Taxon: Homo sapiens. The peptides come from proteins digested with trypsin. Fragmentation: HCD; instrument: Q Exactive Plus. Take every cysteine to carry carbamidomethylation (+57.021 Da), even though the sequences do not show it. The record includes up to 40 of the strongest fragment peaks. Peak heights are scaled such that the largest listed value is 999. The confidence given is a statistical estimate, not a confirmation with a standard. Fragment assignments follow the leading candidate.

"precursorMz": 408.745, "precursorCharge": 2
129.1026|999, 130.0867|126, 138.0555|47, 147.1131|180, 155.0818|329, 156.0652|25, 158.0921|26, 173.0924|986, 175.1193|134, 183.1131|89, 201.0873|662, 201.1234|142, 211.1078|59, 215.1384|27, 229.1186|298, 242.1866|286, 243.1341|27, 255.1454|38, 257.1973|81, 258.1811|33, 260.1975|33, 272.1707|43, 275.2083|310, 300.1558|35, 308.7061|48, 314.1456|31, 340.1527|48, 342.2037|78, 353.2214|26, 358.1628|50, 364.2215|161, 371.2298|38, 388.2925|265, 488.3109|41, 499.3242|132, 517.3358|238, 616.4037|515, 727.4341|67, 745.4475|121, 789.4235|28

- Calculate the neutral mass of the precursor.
  The calculation (m/z − 1.00728) × 2 returns 815.475 Da.

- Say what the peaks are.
  y1-H2O = 129.1026 | a2 = 173.0924 | b2 = 201.0873 | y5 = 616.4037 | internal EV = 229.1186 | y2-H2O = 242.1866 | y4 = 517.3358 | y1 = 147.1131 | y6-H2O 2+ = 364.2215 | internal EV-CO = 201.1234 | y4-H2O = 499.3242 | y1-NH3 = 130.0867 | y6 = 745.4475 | y6-H2O = 727.4341 | internal EV-H2O = 211.1078 | y5 2+ = 308.7061 | y3-H2O = 371.2298 | b3 = 300.1558 | y2 = 260.1975 | internal EL-CO = 215.1384 | internal EL = 243.1341

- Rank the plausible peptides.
  AEVKELK 95%